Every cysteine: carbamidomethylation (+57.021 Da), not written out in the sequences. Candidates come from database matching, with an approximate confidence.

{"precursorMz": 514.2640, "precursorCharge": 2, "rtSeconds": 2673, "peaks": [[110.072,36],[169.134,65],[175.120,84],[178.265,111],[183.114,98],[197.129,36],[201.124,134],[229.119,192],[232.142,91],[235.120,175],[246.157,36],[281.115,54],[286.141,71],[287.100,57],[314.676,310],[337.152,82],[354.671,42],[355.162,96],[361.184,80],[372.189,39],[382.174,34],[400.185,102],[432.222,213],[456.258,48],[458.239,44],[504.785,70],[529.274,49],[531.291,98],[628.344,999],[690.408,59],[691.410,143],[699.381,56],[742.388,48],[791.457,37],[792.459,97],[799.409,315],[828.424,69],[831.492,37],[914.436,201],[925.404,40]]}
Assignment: LDGNPVAEGR
Chance of being right: 99%
Mods: none
Calculated monoisotopic mass: 1026.5094 Da
Matched intensity: 68%
Bonds covered: 9 of 9
Protein: Uronate isomerase (uxaC, Q2KE20)
Taxon: Rhizobium etli
Residues the ladder does not order: none
Explained peaks:
int PV-CO: 169.134
y(1): 175.120
int PV: 197.129
a(2): 201.124
b(2): 229.119
y(2): 232.142
b(3): 286.141
int DGN: 287.100
y(6) 2+: 314.676
y(3): 361.184
a(4): 372.189
b(4)-H2O: 382.174
b(4): 400.185
y(4): 432.222
y(5): 531.291
y(6): 628.344
y(7): 742.388
y(8): 799.409
y(9): 914.436
Another precursor seems to contribute: VTEGLAPGER, charge 2, m/z 514.77; its peaks: y(4) 458.239, y(5) 529.274, y(7) 699.381, y(8) 828.424

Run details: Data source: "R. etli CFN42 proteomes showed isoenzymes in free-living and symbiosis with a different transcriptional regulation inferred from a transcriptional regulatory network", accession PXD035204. The sample comes from Rhizobium etli CFN 42. Recorded for this sample: strain: CFN42; material: bacteroids from root nodules; setting: symbiosis with Phaseolus vulgaris; time: 18 days post-inoculation. Proteins were digested with trypsin. The spectra come from LTQ, and fragmentation was by HCD.